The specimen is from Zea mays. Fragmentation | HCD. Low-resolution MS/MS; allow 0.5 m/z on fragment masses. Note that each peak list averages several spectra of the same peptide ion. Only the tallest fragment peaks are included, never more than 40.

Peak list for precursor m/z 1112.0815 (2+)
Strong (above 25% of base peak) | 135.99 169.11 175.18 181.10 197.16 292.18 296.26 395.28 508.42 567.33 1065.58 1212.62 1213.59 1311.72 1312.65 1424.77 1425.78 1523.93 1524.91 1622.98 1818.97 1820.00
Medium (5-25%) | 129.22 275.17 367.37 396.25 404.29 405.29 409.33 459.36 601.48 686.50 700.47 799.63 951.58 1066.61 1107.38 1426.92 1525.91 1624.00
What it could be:
#1 YQLPVVVIVFNNNGVYGGDR - 99%
Formula: C102H155N27O29
Calculated monoisotopic mass: 2222.1484 Da
Matched intensity: 64%
Order not shown by the fragments: Y1-Q2, P4-V5, N12-V15, G17-D19
Ions assigned:
175.18 y1
275.17 b2-NH3
292.18 b2
404.29 y4
405.29 b3
567.33 y5
601.48 b5
700.47 b6
799.63 b7
951.58 y9
1065.58 y10
1066.61 y10 isotope
1212.62 y11
1213.59 y11 isotope
1311.72 y12
1312.65 y12 isotope
1424.77 y13
1425.78 y13 isotope
1523.93 y14
1524.91 y14 isotope
1622.98 y15
1624.00 y15 isotope
1818.97 y17